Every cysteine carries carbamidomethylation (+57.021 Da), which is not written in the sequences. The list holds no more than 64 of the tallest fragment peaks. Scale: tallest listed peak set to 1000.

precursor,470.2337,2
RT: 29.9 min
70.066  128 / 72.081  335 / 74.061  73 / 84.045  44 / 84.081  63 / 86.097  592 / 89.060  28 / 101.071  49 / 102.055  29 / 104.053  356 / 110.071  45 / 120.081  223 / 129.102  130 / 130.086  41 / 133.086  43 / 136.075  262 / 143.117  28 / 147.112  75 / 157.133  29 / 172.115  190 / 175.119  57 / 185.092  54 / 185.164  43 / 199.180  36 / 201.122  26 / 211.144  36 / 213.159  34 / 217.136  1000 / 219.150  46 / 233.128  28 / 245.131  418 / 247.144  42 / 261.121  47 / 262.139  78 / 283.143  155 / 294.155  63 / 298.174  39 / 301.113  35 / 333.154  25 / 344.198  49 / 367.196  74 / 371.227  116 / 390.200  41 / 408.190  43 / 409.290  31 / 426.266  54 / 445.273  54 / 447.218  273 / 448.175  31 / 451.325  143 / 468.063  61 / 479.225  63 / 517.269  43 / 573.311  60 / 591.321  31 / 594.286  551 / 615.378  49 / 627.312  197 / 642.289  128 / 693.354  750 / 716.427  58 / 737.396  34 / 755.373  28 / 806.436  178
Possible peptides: {"(ac)-AALYACTK": "firm"}
PTMs: acetylation on the N-terminus
Chemical formula: C41H66N10O13S
Theoretical neutral mass: 938.4532 Da
Matched intensity: 19%
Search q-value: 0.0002
Order not fixed by the main ion series: A1-A2, C6-T7
Peaks accounted for:
147.11 y1
408.19 y3
479.23 y4
642.29 y5
755.37 y6
185.09 b2
298.17 b3
129.10 y1-H2O
130.09 y1-NH3
74.06 imm. T
84.08 imm. K-NH3
86.10 imm. L/I
136.08 imm. Y

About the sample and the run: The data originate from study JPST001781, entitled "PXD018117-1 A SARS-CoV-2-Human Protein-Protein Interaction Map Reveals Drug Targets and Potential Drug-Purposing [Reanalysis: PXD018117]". Proteins were subjected to digestion with trypsin. The instrument used was Q Exactive Plus.